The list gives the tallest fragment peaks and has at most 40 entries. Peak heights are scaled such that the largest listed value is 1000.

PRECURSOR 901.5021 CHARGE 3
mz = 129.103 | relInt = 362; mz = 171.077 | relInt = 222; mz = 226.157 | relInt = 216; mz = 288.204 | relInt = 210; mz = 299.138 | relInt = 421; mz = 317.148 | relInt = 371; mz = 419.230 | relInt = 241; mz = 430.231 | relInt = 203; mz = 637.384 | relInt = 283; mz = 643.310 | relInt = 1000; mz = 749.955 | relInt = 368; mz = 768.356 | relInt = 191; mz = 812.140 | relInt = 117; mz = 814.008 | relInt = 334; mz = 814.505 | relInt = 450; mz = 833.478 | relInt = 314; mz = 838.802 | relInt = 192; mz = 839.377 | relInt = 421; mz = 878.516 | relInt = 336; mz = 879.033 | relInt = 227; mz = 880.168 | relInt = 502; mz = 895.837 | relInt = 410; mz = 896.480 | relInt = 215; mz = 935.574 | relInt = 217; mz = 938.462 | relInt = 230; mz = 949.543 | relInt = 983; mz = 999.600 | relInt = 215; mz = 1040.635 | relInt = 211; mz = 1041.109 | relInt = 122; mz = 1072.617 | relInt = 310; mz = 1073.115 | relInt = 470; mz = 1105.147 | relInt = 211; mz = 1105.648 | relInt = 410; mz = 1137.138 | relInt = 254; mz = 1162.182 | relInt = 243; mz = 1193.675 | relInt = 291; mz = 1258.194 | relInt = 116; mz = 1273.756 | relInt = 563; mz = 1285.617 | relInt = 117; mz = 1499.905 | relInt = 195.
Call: STQLEM(ox)QLEKPKPVKPVTFSTGIK (prob. 0.90)
Modified residues: oxidation on M6 | Precursor error: +4.4 ppm | Bond coverage: 8 of 23 | Protein match: CDK-activating kinase assembly factor MAT1 (MNAT1, P51948) | Species: Homo sapiens | Precursor neutral mass: 2701.484 Da | Order not shown by the fragments: S1-Q3, M6-L8, P11-K12, P13-K15, P16-K24
Peak labels: 949.543 = y9; 1273.756 = y12; 637.384 = y12++; 749.955 = y14++; 814.008 = y15++; 878.516 = y16++; 1072.617 = y19++; 1137.138 = y20++; 1193.675 = y21++; 317.148 = b3; 430.231 = b4; 129.103 = y1-H2O; 171.077 = b2-H2O; 299.138 = b3-H2O; 880.168 = prec-CH4SO+++; 895.837 = prec-NH3+++; 226.157 = int. KP; 814.505 = y15++ isotope; 1073.115 = y19++ isotope

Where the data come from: Material from Homo sapiens was analysed. Peptides were generated by digestion with trypsin. Ion dissociation was performed by HCD.